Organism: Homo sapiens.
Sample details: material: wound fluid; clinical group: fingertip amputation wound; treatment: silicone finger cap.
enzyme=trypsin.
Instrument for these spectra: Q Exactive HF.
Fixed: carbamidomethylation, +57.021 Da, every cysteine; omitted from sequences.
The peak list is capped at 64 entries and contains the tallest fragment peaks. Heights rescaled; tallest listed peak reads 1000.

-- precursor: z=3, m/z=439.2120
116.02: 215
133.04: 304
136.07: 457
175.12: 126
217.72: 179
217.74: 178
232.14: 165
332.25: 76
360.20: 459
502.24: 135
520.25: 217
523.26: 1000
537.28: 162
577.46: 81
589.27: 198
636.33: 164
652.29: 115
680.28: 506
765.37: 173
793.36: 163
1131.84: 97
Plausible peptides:
- [+42.0106]-RYGTCIYQGR: 85%
Elemental formula: C56H86N18O17S
Monoisotopic mass: 1314.6139 Da
Precursor error: +0.2 ppm
Matched intensity: 77%
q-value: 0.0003
Precursor neutral mass: 1314.614 Da
Order not shown by the fragments: R1-T4
Peak labels:
133.04: C(cam) immonium
136.07: Y immonium
175.12: y1
232.14: y2
360.20: y3
502.24: b4-18
520.25: b4
523.26: y4
636.33: y5
652.29: a5
680.28: b5
765.37: a6
793.36: b6